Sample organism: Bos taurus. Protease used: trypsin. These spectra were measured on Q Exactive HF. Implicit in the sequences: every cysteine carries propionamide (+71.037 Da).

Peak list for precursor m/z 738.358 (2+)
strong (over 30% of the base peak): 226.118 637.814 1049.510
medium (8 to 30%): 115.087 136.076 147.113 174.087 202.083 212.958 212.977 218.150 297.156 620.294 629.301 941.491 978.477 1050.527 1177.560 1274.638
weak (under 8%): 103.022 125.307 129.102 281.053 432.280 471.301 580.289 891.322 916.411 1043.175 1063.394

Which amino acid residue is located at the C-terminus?
K, that is, lysine.

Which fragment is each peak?
147.113	y_1
218.150	y_2
432.280	y_4
978.477	y_9
1049.510	y_10
1177.560	y_11
1274.638	y_12
637.814	y_12++
202.083	b_2
129.102	y_1-H2O
580.289	y_11-H2O++
629.301	y_12-NH3++
174.087	a_2
226.118	PQ internal
297.156	PQA internal

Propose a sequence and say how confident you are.
NSPQADDNTTTIAK
How sure: 0.90

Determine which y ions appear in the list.
y1, y2, y4, y9, y10, y11 and y12.

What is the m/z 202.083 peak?
The identity of the m/z 202.083 peak is b_2: the first 2 residues (NS), charge 1+.

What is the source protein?
Adenylate kinase isoenzyme 5 (Ak5, A4IFD0), residues 503 to 516.